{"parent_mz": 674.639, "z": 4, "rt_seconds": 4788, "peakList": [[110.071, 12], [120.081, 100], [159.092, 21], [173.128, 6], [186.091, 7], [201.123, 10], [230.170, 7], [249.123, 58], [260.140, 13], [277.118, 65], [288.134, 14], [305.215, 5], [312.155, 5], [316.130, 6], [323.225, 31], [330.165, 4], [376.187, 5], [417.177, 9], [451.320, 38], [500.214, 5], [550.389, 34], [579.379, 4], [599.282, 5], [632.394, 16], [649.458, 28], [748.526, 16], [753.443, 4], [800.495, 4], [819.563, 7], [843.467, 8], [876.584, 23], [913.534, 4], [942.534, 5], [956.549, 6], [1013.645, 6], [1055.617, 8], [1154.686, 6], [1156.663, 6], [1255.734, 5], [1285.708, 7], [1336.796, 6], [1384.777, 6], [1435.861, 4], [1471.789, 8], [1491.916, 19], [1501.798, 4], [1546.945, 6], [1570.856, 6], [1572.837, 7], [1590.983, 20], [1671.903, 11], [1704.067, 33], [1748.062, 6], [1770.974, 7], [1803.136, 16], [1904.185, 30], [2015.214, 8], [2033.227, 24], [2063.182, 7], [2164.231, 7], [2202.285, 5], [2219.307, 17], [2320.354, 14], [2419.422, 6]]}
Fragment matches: 110.07 = immonium H, 120.08 = immonium F, 159.09 = immonium W, 305.22 = tag ion, 312.16 = internal-EVT-H2O, 330.17 = internal-EVT, 417.18 = internal-TWE, 451.32 = y1+, 550.39 = y2+, 649.46 = y3+, 748.53 = y4+, 800.50 = y13++, 819.56 = y5+, 876.58 = y6+, 1013.65 = y7+
Proposed sequence: [TMTpro]-FEVTWETVLVSSHGAVVVK[TMTpro] - fairly confident, 90%
Elemental formula: C113[13C]14H201N25[15N]4O34
Calculated mass: 2694.5242 Da
Backbone bonds with an ion: 8 of 18
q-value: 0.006
Source protein: A-type potassium channel modulatory protein DPP6 (Dpp6, P46101)
Residues: 635-653
Taxon: Rattus norvegicus
Order not fixed by the main ion series: F1-E6, T7-S12

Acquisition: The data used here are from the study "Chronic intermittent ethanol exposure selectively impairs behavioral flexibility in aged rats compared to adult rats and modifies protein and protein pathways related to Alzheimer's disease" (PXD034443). Sample species: Rattus norvegicus. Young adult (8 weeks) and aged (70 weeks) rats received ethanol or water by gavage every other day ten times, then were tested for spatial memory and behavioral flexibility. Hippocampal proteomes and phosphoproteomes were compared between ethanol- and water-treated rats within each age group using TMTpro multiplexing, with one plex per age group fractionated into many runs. Sample conditions: material: hippocampus; time: young adult (8 weeks old at start); tmt mix: ethanol gavage and water gavage rats; fraction: 12. Proteins were digested with trypsin. MS used: Q Exactive HF.